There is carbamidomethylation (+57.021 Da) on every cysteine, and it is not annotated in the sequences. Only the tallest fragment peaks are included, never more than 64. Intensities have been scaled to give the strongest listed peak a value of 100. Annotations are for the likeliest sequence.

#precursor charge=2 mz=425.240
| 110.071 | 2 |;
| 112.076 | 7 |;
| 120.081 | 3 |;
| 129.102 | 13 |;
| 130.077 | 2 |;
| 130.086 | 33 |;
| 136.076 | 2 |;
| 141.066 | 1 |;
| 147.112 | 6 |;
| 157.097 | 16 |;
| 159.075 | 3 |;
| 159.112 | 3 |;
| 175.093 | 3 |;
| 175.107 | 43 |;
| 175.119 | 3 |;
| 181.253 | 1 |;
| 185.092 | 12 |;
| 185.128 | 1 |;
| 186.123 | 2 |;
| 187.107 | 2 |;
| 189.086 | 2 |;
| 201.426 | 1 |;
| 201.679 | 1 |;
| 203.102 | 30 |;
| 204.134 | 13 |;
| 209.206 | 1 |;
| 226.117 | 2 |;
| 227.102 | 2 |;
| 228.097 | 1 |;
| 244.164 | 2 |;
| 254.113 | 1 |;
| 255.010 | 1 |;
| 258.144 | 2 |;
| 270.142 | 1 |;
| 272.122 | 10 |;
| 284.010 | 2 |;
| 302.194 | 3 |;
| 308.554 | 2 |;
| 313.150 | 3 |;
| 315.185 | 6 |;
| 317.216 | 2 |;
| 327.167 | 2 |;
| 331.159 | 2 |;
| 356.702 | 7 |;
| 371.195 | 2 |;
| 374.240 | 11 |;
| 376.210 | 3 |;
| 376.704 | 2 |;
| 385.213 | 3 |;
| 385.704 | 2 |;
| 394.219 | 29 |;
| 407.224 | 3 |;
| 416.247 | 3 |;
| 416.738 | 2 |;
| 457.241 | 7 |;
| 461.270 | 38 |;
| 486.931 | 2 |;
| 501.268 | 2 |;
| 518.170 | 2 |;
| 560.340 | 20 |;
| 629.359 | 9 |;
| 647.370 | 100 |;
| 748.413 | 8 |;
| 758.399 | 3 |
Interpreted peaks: 147.112: y1; 204.134: y2; 317.216: y3; 374.240: y4; 461.270: y5; 560.340: y6; 647.370: y7; 748.413: y8; 203.102: b2; 129.102: y1-H2O; 130.086: y1-NH3; 186.123: y2-H2O; 187.107: y2-NH3; 629.359: y7-H2O; 315.185: y7-H2O++; 185.092: b2-H2O; 272.122: b3-H2O; 371.195: b4-H2O; 175.107: a2; 189.086: int(TS); 258.144: int(SGL); 331.159: int(SVSG)
Potential peptides:
1) TTSVSGLGK [probable]
Theoretical neutral mass: 848.4603 Da
Protein: Serine/threonine-protein phosphatase 4 regulatory subunit 4 (PPP4R4, Q6NUP7)
Residues: 801-809
Species: Homo sapiens
Observed mass: 848.465 Da
Order not shown by the fragments: none

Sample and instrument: In terms of species, the sample is from Homo sapiens. Which fragmentation method? HCD.